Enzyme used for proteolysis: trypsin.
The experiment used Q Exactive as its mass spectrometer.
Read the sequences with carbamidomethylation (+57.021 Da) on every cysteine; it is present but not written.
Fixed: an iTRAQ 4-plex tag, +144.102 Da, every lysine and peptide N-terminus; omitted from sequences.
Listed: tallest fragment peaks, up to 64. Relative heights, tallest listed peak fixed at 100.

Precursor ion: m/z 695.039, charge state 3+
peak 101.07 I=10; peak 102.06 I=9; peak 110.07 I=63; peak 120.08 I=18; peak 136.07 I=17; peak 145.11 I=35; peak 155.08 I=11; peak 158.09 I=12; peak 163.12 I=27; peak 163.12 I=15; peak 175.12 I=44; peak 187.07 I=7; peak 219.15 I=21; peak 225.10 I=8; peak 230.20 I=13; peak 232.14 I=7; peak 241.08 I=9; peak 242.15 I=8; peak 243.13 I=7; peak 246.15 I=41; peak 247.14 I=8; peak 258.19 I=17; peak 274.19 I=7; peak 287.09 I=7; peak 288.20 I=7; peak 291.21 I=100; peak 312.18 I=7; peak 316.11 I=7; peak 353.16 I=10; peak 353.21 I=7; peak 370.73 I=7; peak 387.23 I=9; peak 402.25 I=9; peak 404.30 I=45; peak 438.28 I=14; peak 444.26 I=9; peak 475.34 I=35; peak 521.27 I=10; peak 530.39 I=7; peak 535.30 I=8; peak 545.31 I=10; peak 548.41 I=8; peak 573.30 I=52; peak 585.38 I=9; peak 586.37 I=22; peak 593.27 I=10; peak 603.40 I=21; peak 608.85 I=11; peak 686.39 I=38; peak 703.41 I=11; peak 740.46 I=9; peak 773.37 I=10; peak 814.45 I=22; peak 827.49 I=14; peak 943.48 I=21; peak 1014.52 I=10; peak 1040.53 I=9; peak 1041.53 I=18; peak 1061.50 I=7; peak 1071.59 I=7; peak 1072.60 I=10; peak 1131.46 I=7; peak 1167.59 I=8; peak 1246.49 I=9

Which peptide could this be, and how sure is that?
LEGELQEANQSHQALK
Confidence: 0.99
Lower-ranked matches: none in contention

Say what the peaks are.
291.21 = y1+, 404.30 = y2+, 475.34 = y3+, 603.40 = y4+, 740.46 = y5+, 370.73 = y5++, 827.49 = y6+, 535.30 = y8++, 258.19 = b1+, 387.23 = b2+, 444.26 = b3+, 573.30 = b4+, 686.39 = b5+, 814.45 = b6+, 943.48 = b7+, 1014.52 = b8+, 274.19 = y1-NH3+, 585.38 = y4-H2O+, 586.37 = y4-NH3+, 230.20 = a1+, 545.31 = a4+, 187.07 = internal-EG, 225.10 = internal-SH, 242.15 = internal-LQ, 243.13 = internal-EL, 316.11 = internal-EGE, 353.16 = internal-QSH, 101.07 = Q immonium, 102.06 = E immonium, 110.07 = H immonium, 145.11 = cleaved tag